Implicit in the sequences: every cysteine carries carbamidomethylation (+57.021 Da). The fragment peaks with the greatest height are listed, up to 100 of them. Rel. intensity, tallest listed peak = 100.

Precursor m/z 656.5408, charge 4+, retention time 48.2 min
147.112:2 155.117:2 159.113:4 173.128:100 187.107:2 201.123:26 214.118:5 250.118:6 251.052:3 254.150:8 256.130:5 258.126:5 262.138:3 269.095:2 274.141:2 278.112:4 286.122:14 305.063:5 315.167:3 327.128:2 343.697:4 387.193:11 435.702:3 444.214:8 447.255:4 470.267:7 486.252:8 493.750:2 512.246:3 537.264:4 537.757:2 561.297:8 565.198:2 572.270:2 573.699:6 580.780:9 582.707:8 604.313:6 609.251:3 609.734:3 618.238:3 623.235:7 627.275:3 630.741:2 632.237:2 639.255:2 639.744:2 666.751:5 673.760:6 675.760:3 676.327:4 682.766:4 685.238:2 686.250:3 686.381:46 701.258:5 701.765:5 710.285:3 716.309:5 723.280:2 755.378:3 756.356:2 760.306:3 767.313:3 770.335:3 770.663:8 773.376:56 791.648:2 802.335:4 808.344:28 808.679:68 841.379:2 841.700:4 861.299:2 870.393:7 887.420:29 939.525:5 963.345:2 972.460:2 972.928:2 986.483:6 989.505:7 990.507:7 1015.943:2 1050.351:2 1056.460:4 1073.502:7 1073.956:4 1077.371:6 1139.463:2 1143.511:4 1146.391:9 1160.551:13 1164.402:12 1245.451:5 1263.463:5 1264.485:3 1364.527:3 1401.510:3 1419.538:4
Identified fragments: y1 = 147.11 | y2 = 262.14 | y4 = 447.26 | y5 = 561.30 | y6 = 676.33 | y7 = 773.38 | y7++ = 387.19 | y8 = 887.42 | y8++ = 444.21 | y9 = 986.48 | y9++ = 493.75 | y10 = 1073.50 | y10++ = 537.26 | y11 = 1160.55 | y11++ = 580.78 | y19++ = 1015.94 | y21+++ = 770.34 | y22+++ = 808.34 | y23+++ = 841.38 | b2 = 201.12 | b3 = 315.17 | b11++ = 639.26 | b12 = 1364.53 | b12++ = 682.77 | y3-NH3++ = 187.11 | y7-H2O = 755.38 | y7-NH3 = 756.36 | y8-NH3 = 870.39 | y8-NH3++ = 435.70 | y11-NH3 = 1143.51 | y11-NH3++ = 572.27 | b11-NH3++ = 630.74 | b12-H2O++ = 673.76 | b14-NH3++ = 767.31 | a2 = 173.13 | VN internal = 214.12 | NY-CO internal = 250.12 | SVS-H2O internal = 256.13 | SVS internal = 274.14 | NY internal = 278.11 | NPD internal = 327.13 | PDNGK internal = 512.25 | PDNGKD internal = 627.28 | y21+++ 13C = 770.66 | y22+++ 13C = 808.68
Hits:
* TVNYDSHDETDSVSSVNPDNGKDK - 99%
Modified residues: none; Formula: C106H163N31O47; Calculated mass: 2622.1318 Da; Mass error: +0.9 ppm; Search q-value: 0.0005; Measured neutral mass: 2622.134 Da; Residues the ladder does not order: Y4-D5, S6-D11, G21-K22

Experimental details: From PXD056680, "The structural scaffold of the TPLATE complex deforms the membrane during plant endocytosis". Organism: Arabidopsis thaliana. Peptides were generated by digestion with trypsin.